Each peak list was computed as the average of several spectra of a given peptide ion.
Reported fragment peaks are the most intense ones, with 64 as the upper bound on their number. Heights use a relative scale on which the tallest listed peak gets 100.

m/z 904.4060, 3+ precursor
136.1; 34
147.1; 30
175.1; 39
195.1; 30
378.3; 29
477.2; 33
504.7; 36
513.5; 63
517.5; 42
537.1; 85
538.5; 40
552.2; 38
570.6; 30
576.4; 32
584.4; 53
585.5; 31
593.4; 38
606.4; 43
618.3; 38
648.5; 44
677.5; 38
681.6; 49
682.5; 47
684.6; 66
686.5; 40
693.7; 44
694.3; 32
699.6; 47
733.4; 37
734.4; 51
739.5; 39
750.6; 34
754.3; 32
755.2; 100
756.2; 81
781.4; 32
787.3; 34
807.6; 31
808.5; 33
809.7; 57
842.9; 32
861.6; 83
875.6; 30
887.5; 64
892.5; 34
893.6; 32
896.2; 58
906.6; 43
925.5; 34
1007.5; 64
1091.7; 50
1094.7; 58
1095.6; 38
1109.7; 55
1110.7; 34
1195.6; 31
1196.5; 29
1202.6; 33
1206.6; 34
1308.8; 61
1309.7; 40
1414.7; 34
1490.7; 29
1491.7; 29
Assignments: 147.1 y1 +K, 378.3 y4 +SGS, 477.2 y5 +V, 576.4 y6 +V, 677.5 y7 +T, 892.5 y9 +SQ, 1007.5 y10 +D, 1094.7 y11 +S, 1195.6 y12 +T, 195.1 b2 +GH, 552.2 b5 +GYH, 754.3 b7 +SD, 593.4 b11^2+, 693.7 b13^2+ +LS, 809.7 b15^2+ +MT, 136.1 imm Y, 1095.6 y11 13C, 1196.5 y12 13C
First choice: GHGYHSDGLTC(+57.02)LSMTSDSQTVVSGSK [99%]
Calculated monoisotopic mass: 2710.1963 Da
Bonds covered: 14 of 25

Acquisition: This sample is of Zea mays origin. Dissociation method: HCD. MS2 resolution: low (0.5 m/z tolerance).